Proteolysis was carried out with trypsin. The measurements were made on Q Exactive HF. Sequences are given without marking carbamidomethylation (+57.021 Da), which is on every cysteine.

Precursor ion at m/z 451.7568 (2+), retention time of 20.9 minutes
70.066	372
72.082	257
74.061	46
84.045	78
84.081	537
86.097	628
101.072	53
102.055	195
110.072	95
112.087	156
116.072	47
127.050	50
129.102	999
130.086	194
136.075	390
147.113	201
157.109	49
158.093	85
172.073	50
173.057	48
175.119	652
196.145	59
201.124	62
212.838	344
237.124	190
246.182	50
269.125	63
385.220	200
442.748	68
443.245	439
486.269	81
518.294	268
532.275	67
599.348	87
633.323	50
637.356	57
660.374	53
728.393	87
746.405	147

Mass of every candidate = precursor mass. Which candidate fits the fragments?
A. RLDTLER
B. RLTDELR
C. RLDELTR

A fits best. The b and y ion matches total 8 for A, 6 for B and 6 for C.

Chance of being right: 0.99
Identified fragments: y1 175.119 | L/I immonium 86.097 | prec-NH3++ 443.245 | y4 518.294 | b3 385.220 | E immonium 102.055 | R-NH3 immonium 112.087 | y6 746.405 | b5 599.348 | b6 728.393 | y1-NH3 158.093 | b4 486.269 | E-H2O immonium 84.045 | prec-H2O++ 442.748 | y5 633.323 | y1-H2O 157.109 | T immonium 74.061